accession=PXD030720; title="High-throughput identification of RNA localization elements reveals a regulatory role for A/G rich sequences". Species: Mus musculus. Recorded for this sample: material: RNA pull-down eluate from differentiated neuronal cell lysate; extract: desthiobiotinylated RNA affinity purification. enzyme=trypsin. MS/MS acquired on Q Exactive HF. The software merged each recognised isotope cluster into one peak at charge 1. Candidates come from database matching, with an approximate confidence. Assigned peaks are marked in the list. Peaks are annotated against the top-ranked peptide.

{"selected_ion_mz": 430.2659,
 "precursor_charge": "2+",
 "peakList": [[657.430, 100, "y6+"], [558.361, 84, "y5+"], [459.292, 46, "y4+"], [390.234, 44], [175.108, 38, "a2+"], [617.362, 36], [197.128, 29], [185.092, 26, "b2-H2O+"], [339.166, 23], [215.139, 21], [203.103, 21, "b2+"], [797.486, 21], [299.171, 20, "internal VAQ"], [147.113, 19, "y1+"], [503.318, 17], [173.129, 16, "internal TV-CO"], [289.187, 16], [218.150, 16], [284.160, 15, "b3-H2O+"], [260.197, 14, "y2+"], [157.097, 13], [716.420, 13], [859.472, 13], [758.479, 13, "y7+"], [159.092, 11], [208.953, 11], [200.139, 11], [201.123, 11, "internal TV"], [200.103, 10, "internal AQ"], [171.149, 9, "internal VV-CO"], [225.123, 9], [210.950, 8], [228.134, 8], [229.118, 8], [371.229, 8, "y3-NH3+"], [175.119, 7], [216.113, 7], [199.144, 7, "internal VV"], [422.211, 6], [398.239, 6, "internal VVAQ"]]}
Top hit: TTVVAQLK
Certainty: secure, 99%
Next best: none in contention
Calculated monoisotopic mass: 858.5175 Da
Intensity explained: 57%
Bond coverage: 6 of 7
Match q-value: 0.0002
Protein: Eukaryotic translation initiation factor 3 subunit E (Eif3e, P60229)
Location: 75-82
Observed mass: 858.517 Da